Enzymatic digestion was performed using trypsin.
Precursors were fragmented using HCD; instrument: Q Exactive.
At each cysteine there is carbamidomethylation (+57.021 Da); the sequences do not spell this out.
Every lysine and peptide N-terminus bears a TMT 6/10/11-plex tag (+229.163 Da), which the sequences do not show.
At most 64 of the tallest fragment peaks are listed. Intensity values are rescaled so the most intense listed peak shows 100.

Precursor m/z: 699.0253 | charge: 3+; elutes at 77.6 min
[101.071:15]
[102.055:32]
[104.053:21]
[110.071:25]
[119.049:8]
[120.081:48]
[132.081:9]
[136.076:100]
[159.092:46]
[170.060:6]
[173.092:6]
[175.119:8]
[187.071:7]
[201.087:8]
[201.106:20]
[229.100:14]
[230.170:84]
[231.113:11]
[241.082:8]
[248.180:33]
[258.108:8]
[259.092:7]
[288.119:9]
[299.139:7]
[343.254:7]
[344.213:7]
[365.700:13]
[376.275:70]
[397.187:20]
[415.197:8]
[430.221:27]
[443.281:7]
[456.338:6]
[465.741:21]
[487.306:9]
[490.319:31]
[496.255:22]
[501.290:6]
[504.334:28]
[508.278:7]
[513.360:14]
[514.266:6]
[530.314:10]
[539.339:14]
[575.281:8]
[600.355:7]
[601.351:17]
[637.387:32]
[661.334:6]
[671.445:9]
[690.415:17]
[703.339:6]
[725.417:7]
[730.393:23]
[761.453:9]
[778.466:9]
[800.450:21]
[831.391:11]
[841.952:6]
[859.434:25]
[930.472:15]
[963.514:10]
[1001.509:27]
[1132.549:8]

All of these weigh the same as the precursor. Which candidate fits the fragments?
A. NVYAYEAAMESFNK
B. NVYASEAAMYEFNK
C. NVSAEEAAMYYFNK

C: NVSAEEAAMYYFNK.

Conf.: 99%
Peak identities: y(1) 376.28, y(2) 490.32, y(3) 637.39, y(4) 800.45, y(5) 963.51, b(1) 344.21, b(2) 443.28, b(3) 530.31, b(4) 601.35, b(5) 730.39, b(6) 859.43, b(7) 930.47, b(8) 1001.51, b(9) 1132.55, internal AE-CO 173.09, internal AE 201.09, internal EE-H2O 241.08, internal EE 259.09, internal SAE 288.12, immonium E 102.06, immonium M 104.05, immonium F 120.08, immonium Y 136.08, cleaved tag 230.17